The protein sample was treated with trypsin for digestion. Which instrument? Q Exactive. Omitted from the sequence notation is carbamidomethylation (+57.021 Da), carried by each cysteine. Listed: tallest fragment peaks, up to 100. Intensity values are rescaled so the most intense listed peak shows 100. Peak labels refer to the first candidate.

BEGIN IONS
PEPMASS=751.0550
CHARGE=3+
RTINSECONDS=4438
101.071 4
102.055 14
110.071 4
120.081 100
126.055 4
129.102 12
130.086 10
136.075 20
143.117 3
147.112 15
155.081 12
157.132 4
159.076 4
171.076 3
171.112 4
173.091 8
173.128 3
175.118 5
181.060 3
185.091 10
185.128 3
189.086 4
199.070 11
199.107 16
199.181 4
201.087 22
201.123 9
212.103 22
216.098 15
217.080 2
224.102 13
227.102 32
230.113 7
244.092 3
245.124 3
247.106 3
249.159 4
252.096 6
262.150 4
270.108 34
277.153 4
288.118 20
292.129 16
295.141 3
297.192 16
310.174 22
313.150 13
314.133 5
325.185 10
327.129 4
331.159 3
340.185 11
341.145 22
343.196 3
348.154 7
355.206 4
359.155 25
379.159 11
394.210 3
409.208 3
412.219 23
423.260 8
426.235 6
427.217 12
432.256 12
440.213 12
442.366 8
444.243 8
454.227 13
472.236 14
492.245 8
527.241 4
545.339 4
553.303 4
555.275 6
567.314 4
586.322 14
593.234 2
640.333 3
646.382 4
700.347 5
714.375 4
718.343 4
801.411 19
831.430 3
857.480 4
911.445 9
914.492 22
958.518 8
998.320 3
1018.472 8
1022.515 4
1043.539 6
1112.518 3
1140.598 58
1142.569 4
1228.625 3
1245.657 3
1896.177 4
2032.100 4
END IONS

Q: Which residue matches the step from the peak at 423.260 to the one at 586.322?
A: A gap of 163.062 fits tyrosine (Y), residue mass 163.063.

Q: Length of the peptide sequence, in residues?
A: The peptide has 21 residues.

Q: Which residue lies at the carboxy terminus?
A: Lysine, written K.

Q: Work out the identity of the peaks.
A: 147.11 y1 +K, 310.17 y2 +Y, 423.26 y3 +L, 586.32 y4 +Y, 714.38 y5 +Q, 801.41 y6 +S, 914.49 y7 +L, 1043.54 y8 +E, 1140.60 y9 +P, 217.08 b2 +ES, 288.12 b3 +A, 359.16 b4 +A, 472.24 b5 +I, 700.35 b7 +ID, 911.45 b10 +PGG, 129.10 y1-H2O, 130.09 y1-NH3, 199.07 b2-H2O, 270.11 b3-H2O, 341.15 b4-H2O, 454.23 b5-H2O, 567.31 b6-H2O, 102.06 a1, 189.09 a2, 331.16 a4, 444.24 a5, 212.10 int(PGG), 230.11 int(SAA), 314.13 int(SPE), 325.19 int(PGGL), 327.13 int(DPGG), 340.19 int(PEL), 343.20 int(SAAI), 379.16 int(SQY), 412.22 int(PGGLS), 427.22 int(LSPE), 440.21 int(YLY), 492.25 int(LSQY), 555.28 int(PELSQ), 718.34 int(PELSQY), 101.07 Imm-Q, 136.08 Imm-Y

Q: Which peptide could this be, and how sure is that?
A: ESAAIIDPGGLSPELSQYLYK
ID confidence: confident
Alternative assignments: n/a

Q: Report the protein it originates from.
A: Metallo-beta-lactamase domain-containing protein (HMPREF9195_00817, A0AA87NTR6, Treponema medium), residues 25 to 45.

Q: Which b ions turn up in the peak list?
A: b2, b3, b4, b5, b7 and b10.

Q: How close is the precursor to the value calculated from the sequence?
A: +0.5 ppm, based on a calculated m/z of 751.0546.